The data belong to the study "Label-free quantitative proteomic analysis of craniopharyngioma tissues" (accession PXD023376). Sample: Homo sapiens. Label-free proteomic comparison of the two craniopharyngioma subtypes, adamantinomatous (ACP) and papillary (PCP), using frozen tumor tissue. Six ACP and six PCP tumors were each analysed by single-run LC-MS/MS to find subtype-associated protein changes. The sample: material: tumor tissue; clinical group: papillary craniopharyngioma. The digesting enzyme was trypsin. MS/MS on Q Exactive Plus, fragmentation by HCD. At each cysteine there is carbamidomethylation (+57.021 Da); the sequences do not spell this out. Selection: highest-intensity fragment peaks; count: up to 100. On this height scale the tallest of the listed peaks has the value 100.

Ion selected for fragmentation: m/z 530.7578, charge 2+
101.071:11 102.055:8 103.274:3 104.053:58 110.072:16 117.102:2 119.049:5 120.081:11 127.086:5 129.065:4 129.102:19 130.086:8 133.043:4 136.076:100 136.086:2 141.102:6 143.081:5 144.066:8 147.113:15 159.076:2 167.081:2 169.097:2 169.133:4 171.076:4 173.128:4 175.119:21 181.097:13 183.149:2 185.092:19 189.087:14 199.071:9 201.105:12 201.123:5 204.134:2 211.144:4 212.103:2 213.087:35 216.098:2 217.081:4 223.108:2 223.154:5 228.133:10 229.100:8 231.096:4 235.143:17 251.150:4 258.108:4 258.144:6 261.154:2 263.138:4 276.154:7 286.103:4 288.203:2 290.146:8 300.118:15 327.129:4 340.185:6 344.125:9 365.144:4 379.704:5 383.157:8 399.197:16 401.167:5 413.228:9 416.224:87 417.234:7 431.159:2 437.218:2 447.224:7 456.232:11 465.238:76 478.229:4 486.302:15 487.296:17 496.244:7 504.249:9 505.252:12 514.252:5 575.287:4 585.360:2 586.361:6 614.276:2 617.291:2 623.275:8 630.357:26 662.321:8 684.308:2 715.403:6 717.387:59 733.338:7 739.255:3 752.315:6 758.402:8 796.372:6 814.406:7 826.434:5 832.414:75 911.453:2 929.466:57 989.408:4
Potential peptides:
* MPDSTLPGSR [firm]
Mods: none; Theoretical neutral mass: 1059.5019 Da; Precursor mass error: -0.8 ppm; Share of listed intensity explained: 53%; Backbone bonds with an ion: 6 of 9; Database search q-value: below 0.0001; Taxon: Homo sapiens; Order not shown by the fragments: T5-L6, P7-S9
Peak identities: 175.119 [y(1)] | 416.224 [y(4)] | 630.357 [y(6)] | 717.387 [y(7)] | 832.414 [y(8)] | 929.466 [y(9)] | 465.238 [y(9)(2+)] | 229.100 [b(2)] | 344.125 [b(3)] | 431.159 [b(4)] | 399.197 [y(4)-17] | 814.406 [y(8)-18] | 911.453 [y(9)-18] | 456.232 [y(9)-18(2+)] | 201.105 [a(2)] | 171.076 [internal ST-18] | 183.149 [internal LP-28] | 185.092 [internal PD-28] | 189.087 [internal ST] | 211.144 [internal LP] | 213.087 [internal PD] | 300.118 [internal PDS] | 401.167 [internal PDST] | 514.252 [internal PDSTL] | 104.053 [immonium M]
Probable second peptide in the scan: HQAFEAELSANQSR (3+, m/z 529.92): 504.249 [y(4)] | 575.287 [y(5)] | 662.321 [y(6)] | 684.308 [b(6)]